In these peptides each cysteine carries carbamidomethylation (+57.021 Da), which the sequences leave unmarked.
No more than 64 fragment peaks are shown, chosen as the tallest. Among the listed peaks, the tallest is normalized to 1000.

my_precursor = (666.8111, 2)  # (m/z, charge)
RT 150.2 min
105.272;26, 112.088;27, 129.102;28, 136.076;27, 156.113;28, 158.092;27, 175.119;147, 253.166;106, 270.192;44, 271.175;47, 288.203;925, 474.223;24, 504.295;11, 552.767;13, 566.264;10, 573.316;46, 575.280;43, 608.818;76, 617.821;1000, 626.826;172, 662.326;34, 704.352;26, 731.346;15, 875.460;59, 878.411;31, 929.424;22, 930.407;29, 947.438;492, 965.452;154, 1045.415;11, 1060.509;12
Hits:
* LRSFS(+79.97)MQDLR (confidence 98%)
Formula: C53H90N17O19PS
Precursor error: +1.4 ppm
Intensity explained: 85%
Bonds covered: 5 of 9
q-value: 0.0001
Precursor neutral mass: 1331.608 Da
Residues whose order the peaks leave open: L1-R2, S3-F4, M6-D8
Ion assignments: 112.088 imm(R-NH3) | 158.092 y1-NH3 | 175.119 y1 | 253.166 b2-NH3 | 270.192 b2 | 271.175 y2-NH3 | 288.203 y2 | 474.223 b8-H3PO4++ | 504.295 b4 | 573.316 b5-H3PO4 | 617.821 precursor-H3PO4++ | 662.326 y5 | 704.352 b6-H3PO4 | 731.346 y6-H3PO4 | 878.411 y7-H3PO4 | 947.438 b8-H3PO4 | 965.452 y8-H3PO4 | 1045.415 b8

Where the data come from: Organism: Homo sapiens. Sample conditions: health: multiple myeloma; strain: AMO-1; extract: phosphopeptide enrichment (Fe3+-IMAC). enzyme=trypsin. Spectra were recorded on Q Exactive Plus using HCD fragmentation.